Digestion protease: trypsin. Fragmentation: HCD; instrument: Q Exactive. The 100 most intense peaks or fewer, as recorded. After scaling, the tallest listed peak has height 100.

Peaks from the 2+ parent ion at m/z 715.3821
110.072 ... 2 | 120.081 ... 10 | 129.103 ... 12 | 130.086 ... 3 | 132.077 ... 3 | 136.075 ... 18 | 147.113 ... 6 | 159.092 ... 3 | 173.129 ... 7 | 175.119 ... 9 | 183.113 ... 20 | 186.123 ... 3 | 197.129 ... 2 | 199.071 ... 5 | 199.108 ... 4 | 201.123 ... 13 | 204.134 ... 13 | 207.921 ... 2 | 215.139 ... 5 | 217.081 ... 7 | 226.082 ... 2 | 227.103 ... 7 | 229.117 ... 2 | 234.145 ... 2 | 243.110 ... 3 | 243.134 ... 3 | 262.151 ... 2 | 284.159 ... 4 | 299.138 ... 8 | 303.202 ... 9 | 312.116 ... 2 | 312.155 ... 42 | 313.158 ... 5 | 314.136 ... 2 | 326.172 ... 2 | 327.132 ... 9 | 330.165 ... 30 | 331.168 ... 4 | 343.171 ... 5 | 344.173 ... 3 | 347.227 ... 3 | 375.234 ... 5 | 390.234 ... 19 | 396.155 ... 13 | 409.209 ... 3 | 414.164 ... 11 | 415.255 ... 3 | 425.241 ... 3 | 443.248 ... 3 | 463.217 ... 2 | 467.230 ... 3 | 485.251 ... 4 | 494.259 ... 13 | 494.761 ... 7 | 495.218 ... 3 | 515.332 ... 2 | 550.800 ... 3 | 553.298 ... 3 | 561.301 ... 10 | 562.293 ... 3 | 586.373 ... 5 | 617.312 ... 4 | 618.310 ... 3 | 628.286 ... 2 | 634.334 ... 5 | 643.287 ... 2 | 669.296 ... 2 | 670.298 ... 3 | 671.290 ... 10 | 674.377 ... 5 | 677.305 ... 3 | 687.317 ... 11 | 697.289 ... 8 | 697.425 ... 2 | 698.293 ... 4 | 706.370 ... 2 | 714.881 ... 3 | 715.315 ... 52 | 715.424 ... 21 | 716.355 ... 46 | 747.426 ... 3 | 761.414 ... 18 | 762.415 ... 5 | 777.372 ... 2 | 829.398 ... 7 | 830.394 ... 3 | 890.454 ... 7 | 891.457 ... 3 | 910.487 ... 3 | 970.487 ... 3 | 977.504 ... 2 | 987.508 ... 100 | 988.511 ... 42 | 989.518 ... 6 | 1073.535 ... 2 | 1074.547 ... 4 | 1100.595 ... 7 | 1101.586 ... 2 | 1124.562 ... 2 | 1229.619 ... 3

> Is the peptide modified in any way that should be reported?
No reportable modification.

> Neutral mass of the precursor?
1428.750 Da, which is the difference m/z − 1.00728 multiplied by 2.

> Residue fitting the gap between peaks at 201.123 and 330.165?
The residue matching the gap of 129.042 is glutamate (E), residue mass 129.043.

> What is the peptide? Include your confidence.
LSELPESLGELSR
Conf.: secure, 99%
Could also be: nothing close

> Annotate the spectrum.
a2+	173.129
y1+	175.119
b2-H2O+	183.113
int(SE-H2O)	199.071
int(PE-CO)	199.108
b2+	201.123
int(EL-CO)	215.139
int(SE)	217.081
int(PE)	227.103
int(EL)	243.134
y2+	262.151
b3-H2O+	312.155
b3-H2O+ 13C	313.158
int(PES)	314.136
b3+	330.165
b3+ 13C	331.168
y3+	375.234
a4+	415.255
b4-H2O+	425.241
b4+	443.248
y9-H2O++	485.251
y9++	494.259
y9++ 13C	494.761
y10++	550.800
y5+	561.301
y6+	674.377
parent-H2O++	706.370
y7+	761.414
y7+ 13C	762.415
y8+	890.454
y8+ 13C	891.457
y9-NH3+	970.487
y9+	987.508
y9+ 13C	988.511
y9+ 13C2	989.518
y10+	1100.595

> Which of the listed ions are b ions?
b2, b3 and b4.

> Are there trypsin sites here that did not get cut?
Zero.